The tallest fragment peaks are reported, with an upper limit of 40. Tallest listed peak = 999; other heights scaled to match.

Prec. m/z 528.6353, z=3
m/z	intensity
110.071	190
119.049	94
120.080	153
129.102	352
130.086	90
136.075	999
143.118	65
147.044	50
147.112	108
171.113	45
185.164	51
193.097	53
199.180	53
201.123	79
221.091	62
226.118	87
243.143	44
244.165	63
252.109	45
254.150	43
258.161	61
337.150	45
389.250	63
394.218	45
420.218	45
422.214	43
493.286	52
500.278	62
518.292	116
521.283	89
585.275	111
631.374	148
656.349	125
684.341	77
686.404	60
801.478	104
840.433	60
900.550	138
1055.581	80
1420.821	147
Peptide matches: {"YGLNHVVGLIENKK": 0.99}
Error: +0.6 ppm
Intensity explained: 74%
From protein: 60S ribosomal protein L8 (DASC09_023730, A0AAV5QJU0)
Residues: 135-148
Observed mass: 1582.884 Da
Stretches of unproven order: L3-H5, N12-K13
Assignments:
110.07 → Imm-H
129.10 → y1-H2O
130.09 → y1-NH3
136.08 → Imm-Y
143.12 → int. GL-CO
147.11 → y1
171.11 → int. GL
193.10 → a2
221.09 → b2
243.14 → int. NK
252.11 → int. NH
389.25 → y3
422.21 → int. GLNH
500.28 → y4-H2O
518.29 → y4
585.28 → b5
631.37 → y5
656.35 → a6
684.34 → b6
801.48 → y7
840.43 → b8
900.55 → y8
1420.82 → y13

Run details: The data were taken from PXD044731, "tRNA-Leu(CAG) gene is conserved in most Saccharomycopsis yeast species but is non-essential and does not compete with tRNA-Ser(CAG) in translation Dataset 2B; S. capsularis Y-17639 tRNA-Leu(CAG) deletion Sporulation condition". The sample was prepared from Saccharomycopsis capsularis. Sample conditions: strain: NRRL Y-17639; genotype: tRNA-Leu(CAG) deletion; material: cells; treatment: sporulation condition; medium: YM agar; time: 24 days at 25 °C. The protein sample was treated with trypsin for digestion. These spectra were measured on Q Exactive. Multiply charged fragments may be listed at their singly charged m/z, since the data were charge-deconvoluted.